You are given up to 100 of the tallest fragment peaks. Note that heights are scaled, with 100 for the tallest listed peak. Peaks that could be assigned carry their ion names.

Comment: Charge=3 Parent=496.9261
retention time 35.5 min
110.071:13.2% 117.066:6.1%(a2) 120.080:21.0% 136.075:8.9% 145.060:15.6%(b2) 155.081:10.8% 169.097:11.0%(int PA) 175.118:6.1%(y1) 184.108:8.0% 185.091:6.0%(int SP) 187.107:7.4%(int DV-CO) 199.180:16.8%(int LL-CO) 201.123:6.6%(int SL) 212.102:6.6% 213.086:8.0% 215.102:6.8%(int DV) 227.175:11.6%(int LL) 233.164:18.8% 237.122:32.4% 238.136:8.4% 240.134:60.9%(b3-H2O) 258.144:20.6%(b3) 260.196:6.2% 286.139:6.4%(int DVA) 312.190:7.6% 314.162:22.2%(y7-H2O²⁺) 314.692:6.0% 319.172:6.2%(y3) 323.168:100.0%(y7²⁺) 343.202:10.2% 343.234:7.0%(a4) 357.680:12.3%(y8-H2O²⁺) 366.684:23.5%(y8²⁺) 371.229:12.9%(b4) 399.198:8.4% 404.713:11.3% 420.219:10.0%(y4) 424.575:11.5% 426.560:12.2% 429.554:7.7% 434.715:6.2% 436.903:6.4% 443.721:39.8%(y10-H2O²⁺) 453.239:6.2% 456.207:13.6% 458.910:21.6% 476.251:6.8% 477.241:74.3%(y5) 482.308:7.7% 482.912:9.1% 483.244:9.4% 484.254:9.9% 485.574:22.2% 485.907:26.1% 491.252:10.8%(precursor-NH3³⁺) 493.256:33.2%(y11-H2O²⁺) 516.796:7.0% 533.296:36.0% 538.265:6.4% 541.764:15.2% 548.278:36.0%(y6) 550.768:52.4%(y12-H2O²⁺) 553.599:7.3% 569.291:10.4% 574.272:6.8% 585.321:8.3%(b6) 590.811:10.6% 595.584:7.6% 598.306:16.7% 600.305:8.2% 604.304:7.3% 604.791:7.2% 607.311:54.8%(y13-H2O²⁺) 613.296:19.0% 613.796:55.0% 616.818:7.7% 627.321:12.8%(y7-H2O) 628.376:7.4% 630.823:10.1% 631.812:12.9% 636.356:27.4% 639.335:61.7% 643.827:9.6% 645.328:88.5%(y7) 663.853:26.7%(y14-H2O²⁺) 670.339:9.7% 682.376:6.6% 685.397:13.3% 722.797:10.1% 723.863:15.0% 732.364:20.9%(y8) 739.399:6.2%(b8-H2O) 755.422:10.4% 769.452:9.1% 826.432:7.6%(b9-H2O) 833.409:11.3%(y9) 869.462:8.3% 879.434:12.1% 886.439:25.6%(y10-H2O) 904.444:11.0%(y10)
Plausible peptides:
1) GSLLDVATSPAGTSGR (near certain)
Monoisotopic mass: 1487.7580 Da
Backbone bonds with an ion: 12 of 15
Observed mass: 1487.756 Da
Residues the ladder does not order: G1-S2, D5-V6, S14-G15

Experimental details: Conditions of this sample: run type: standard. How were the ions fragmented? By HCD. Material: synthetic peptides.